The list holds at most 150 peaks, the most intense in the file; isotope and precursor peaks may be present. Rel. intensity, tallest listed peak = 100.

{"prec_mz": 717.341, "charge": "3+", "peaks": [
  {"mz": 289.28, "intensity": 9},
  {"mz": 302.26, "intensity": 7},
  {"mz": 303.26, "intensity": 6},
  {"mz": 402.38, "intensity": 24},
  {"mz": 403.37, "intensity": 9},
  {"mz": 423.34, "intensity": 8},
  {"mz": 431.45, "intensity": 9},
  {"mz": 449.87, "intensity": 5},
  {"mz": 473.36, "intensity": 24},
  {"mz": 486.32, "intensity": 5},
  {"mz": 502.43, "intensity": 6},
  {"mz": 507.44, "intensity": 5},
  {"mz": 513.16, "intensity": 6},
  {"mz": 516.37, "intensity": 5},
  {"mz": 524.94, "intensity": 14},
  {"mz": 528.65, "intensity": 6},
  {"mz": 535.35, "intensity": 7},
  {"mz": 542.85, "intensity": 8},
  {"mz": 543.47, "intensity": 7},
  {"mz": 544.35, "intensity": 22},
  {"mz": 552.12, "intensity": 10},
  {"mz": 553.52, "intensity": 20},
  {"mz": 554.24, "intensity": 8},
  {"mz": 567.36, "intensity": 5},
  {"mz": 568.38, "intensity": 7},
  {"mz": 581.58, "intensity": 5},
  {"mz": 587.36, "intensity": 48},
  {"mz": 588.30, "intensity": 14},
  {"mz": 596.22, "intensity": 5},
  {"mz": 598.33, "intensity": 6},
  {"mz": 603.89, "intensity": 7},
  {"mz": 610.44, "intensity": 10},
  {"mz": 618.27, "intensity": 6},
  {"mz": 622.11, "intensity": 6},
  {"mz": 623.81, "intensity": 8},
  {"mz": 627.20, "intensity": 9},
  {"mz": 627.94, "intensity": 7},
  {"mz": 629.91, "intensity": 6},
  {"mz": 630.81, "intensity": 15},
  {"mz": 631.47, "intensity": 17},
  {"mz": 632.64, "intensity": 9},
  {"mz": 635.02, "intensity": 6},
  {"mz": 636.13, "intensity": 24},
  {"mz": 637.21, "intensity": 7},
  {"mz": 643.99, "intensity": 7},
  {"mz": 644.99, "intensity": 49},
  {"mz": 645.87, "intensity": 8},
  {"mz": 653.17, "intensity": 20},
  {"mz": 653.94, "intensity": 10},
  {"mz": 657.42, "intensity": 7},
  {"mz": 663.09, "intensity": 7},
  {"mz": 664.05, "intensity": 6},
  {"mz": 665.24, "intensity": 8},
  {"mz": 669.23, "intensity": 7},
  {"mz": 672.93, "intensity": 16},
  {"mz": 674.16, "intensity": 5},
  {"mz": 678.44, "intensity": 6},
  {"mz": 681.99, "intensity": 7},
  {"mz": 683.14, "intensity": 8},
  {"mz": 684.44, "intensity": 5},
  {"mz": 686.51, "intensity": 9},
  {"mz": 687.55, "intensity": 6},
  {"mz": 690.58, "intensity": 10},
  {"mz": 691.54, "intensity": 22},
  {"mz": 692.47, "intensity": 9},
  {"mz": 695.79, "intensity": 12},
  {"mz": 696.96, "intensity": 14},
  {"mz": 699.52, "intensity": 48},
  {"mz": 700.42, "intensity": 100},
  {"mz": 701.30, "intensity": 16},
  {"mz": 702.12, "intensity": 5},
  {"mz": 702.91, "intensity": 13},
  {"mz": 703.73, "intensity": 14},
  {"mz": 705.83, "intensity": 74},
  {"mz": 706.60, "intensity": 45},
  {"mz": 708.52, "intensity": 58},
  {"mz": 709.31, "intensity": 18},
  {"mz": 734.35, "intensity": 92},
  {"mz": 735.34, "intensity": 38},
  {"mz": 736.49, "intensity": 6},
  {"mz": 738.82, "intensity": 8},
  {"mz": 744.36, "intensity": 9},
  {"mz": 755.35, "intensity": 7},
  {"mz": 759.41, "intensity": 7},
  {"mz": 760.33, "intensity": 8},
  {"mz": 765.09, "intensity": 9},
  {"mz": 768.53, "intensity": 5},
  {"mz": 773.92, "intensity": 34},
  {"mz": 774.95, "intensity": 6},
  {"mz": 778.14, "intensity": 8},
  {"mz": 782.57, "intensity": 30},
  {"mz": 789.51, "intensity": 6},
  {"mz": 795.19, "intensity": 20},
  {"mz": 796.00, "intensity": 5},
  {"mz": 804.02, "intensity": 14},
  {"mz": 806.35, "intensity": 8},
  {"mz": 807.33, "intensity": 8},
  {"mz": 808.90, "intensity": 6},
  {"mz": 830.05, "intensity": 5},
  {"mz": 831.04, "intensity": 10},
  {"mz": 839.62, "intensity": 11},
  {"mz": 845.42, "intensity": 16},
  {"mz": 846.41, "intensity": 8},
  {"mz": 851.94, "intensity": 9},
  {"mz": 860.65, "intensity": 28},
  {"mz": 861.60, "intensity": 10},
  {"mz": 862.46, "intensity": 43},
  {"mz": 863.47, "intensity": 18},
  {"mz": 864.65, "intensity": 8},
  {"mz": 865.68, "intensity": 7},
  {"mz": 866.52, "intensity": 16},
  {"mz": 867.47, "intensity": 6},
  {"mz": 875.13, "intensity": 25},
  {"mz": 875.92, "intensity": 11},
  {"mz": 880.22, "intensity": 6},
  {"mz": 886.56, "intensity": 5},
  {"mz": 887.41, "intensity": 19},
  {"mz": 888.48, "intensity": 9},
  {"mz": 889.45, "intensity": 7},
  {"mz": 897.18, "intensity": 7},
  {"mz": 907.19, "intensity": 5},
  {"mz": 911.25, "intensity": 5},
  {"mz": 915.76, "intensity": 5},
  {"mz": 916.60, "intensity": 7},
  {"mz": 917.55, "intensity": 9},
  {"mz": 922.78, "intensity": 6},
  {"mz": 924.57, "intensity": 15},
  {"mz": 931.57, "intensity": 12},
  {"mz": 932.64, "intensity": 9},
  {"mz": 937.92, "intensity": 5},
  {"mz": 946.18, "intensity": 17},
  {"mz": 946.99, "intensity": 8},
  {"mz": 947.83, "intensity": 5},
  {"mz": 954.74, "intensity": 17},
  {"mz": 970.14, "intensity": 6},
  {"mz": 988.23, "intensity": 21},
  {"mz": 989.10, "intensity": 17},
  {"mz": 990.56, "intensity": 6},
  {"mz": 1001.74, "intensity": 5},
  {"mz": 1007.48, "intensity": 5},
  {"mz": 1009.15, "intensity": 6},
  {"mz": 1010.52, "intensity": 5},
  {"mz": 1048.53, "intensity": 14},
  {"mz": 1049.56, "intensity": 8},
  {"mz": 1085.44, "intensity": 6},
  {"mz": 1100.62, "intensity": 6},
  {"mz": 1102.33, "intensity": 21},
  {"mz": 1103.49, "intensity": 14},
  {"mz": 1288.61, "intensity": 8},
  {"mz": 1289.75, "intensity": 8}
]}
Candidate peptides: {"LEDTHYQTNWQFNALNR": "99%"}
Mods: none
Formula: C95H136N28O30
Share of listed intensity explained: 31%
Cleavages seen: 11 of 16
Ions assigned:
y2	289.28
y3	402.38
y4	473.36
y8(2+)	524.94
b9(2+)	552.12
y5	587.36
y5 13C	588.30
b5	596.22
b10(2+)	644.99
b11(2+)	708.52
y6	734.35
y6 13C	735.34
b6	759.41
b12(2+)	782.57
b13(2+)	839.62
y7-NH3	845.42
y7	862.46
y7 13C	863.47
b14(2+)	875.13
b7	887.41
b7 13C	888.48
b15(2+)	931.57
y15(2+)	954.74
y8	1048.53
y8 13C	1049.56
b10	1288.61

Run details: The study covers Bathymodiolus thermophilus and Bathymodiolus azoricus. Conditions of this sample: material: gill tissue. The protease used was trypsin. Expect fragment mass errors of up to 0.5 m/z.